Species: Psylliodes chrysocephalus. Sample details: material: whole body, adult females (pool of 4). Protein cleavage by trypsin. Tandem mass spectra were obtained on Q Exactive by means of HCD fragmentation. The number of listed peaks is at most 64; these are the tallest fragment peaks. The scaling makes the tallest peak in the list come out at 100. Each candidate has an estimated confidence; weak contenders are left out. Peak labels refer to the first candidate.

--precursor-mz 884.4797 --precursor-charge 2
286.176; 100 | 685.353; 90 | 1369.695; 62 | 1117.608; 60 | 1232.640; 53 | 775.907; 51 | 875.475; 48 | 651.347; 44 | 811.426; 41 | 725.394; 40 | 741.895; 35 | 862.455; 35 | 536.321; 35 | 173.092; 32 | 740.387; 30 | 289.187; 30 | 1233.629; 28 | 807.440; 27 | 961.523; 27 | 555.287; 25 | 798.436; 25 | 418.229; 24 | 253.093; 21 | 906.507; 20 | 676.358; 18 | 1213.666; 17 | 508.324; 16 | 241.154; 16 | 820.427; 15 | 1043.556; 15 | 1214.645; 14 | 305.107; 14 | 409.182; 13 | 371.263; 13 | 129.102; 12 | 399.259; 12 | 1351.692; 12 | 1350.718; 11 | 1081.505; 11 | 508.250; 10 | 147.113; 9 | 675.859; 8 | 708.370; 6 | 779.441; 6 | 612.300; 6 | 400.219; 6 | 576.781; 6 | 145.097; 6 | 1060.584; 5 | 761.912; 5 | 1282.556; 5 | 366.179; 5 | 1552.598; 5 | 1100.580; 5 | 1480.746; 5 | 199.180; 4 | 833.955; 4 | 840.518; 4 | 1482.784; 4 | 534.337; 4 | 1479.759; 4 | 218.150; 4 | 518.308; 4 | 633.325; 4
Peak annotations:
y1: 147.113
y2: 218.150
y3: 289.187
y4: 418.229
y5: 555.287
y7: 725.394
y8: 862.455
y9: 961.523
y10: 1060.584
y11: 1117.608
y12: 1232.640
y13: 1369.695
y13^2: 685.353
y14: 1482.784
y14^2: 741.895
y15^2: 798.436
y16^2: 833.955
b2: 173.092
b3: 286.176
b4: 399.259
b5: 536.321
b6: 651.347
b7: 708.370
b8: 807.440
b9: 906.507
b10: 1043.556
b11: 1100.580
b12: 1213.666
b13: 1350.718
b13^2: 675.859
b14: 1479.759
b14^2: 740.387
b15^2: 775.907
b16^2: 811.426
y1-H2O: 129.102
y4-H2O: 400.219
y13-H2O: 1351.692
b5-H2O: 518.308
a2: 145.097
a4: 371.263
a5: 508.324
a8: 779.441
precursor-H2O^2: 875.475
internal HD: 253.093
internal IHD: 366.179
internal HDGV: 409.182
Sequences that fit: {"TALIHDGVVHGLHEAAK": 0.99}
Modified residues: none
Chemical formula: C78H126N24O23
Precursor error: +1.2 ppm
Explained intensity: 87%
Bond coverage: 16 of 16
Observed mass: 1766.945 Da
Order taken from the database: none